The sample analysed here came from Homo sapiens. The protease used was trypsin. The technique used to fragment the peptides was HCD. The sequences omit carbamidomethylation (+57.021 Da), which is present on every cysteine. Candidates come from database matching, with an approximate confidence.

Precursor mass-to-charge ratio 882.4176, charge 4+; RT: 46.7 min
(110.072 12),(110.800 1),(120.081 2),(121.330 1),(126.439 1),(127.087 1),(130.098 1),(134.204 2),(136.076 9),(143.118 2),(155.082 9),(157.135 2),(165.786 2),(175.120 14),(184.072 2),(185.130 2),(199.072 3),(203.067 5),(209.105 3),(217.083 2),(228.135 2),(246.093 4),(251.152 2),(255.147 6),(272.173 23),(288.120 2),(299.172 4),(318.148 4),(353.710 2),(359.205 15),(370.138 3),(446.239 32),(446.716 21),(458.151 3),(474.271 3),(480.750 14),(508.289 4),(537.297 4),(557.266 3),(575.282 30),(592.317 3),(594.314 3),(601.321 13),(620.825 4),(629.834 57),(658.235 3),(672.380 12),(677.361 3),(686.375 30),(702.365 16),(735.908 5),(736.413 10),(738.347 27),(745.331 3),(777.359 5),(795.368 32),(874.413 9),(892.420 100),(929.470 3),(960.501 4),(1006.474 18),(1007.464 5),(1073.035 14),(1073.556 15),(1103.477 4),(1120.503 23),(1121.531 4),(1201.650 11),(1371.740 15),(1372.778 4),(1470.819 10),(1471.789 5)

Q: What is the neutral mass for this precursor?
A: Neutral mass = 4 × (m/z − 1.00728) = 3525.641 Da.

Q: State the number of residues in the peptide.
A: Peptide length = 33 residues.

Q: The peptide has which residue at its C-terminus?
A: R = arginine.

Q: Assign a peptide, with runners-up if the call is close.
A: ALSVHLHSDLQGLVQGSDSEAMMNNPGYESSPR (confident)

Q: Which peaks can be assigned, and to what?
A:
y1 175.120
y2 272.173
y3 359.205
y4 446.239
y5 575.282
y6 738.347
y7 795.368
y8 892.420
y8²⁺ 446.716
y9 1006.474
y10 1120.503
b2 185.130
b5 508.289
b9 960.501
b9²⁺ 480.750
b10²⁺ 537.297
b11 1201.650
b11²⁺ 601.321
b12²⁺ 629.834
b13 1371.740
b13²⁺ 686.375
b14 1470.819
b14²⁺ 735.908
b18²⁺ 929.470
b21²⁺ 1073.035
y2-NH3 255.147
y5-H2O 557.266
y7-H2O 777.359
y8-H2O 874.413
y10-NH3 1103.477
b11-H2O²⁺ 592.317
b12-H2O²⁺ 620.825
b13-H2O²⁺ 677.361
a2 157.135
int. PG-CO 127.087
int. PG 155.082
int. SE-H2O 199.072
int. SD 203.067
int. SE 217.083
int. VQ 228.135
int. MN 246.093
int. HL 251.152
int. SEA 288.120
int. LQG 299.172
int. PGY 318.148
imm H 110.072
imm Y 136.076

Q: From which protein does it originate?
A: Zinc finger and BTB domain-containing protein 34 (ZBTB34, Q8NCN2), residues 325 to 357.

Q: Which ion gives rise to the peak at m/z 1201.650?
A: m/z 1201.650 corresponds to b11, i.e. the first 11 residues (ALSVHLHSDLQ), charge 1+.

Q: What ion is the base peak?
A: m/z 892.420: y8, the last 8 residues (PGYESSPR), charge 1+.